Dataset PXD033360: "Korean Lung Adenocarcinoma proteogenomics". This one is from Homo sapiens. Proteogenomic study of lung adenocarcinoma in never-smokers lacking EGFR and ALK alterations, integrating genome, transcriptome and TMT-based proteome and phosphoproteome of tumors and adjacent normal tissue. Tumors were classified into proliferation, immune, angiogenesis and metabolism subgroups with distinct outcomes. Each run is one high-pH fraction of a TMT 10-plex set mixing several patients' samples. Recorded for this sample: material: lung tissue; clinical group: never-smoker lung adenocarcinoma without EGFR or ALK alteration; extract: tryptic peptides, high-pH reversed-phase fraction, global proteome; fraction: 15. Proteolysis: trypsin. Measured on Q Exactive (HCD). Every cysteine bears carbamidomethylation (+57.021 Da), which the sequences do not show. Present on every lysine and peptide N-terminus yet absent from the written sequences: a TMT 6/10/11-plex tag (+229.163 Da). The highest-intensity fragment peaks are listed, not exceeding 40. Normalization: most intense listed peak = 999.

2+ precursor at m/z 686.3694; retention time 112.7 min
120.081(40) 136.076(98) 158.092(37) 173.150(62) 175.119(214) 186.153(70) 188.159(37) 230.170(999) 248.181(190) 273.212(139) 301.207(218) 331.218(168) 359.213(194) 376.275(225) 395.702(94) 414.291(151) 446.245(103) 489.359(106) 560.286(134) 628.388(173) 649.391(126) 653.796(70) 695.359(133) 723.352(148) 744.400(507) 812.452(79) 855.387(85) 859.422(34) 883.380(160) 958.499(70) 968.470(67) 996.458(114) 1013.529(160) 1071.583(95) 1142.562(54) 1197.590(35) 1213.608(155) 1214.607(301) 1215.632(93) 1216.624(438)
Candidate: ESNYCLK (99%)
Formula: C54[13C]8H100N12[15N]2O18S
Monoisotopic mass: 1370.7270 Da
Explained intensity: 49%
Cleavages seen: 6 of 6
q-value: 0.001
Neutral mass: 1370.724 Da
Residues whose order the peaks leave open: none
Peak labels:
136.076 Imm-Y
230.170 tag ion
331.218 a1+
359.213 b1+
376.275 y1+
446.245 b2+
489.359 y2+
560.286 b3+
649.391 y3+
695.359 a4+
723.352 b4+
812.452 y4+
855.387 a5+
883.380 b5+
968.470 a6+
996.458 b6+
1013.529 y6+